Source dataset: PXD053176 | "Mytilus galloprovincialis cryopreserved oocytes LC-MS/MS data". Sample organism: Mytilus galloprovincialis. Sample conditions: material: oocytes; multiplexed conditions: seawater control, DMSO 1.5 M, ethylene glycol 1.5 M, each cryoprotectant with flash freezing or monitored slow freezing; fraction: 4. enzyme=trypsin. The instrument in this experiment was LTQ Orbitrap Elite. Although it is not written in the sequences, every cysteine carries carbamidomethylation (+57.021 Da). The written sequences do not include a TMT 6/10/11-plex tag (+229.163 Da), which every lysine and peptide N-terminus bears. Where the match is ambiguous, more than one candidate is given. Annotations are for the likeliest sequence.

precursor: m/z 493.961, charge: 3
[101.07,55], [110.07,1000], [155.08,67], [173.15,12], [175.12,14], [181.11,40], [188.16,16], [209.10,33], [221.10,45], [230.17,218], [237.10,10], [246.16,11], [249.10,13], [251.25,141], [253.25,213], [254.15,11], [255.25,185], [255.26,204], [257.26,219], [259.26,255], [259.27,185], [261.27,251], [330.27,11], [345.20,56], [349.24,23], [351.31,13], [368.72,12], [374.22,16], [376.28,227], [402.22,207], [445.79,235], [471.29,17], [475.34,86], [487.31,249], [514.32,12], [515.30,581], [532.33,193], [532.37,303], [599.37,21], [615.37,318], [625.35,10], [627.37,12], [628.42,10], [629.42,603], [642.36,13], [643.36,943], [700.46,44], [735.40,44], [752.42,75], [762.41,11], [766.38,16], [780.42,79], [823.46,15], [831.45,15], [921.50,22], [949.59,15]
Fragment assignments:
m/z 376.28: y1
m/z 475.34: y2
m/z 532.37: y3
m/z 629.42: y4
m/z 700.46: y5
m/z 345.20: b1
m/z 402.22: b2
m/z 515.30: b3
m/z 643.36: b4
m/z 780.42: b5
m/z 625.35: b4-H2O
m/z 762.41: b5-H2O
m/z 374.22: a2
m/z 487.31: a3
m/z 615.37: a4
m/z 752.42: a5
m/z 155.08: int. PG
m/z 181.11: int. HA-CO
m/z 209.10: int. HA
m/z 254.15: int. PGV
m/z 101.07: Q immonium
m/z 110.07: H immonium
m/z 230.17: tag ion
Putative peptide: DGLQHAPGVK (0.99)
Elemental formula: C60[13C]8H112N16[15N]2O18
Theoretical neutral mass: 1478.8611 Da
Explained intensity: 68%
Order not fixed by the main ion series: none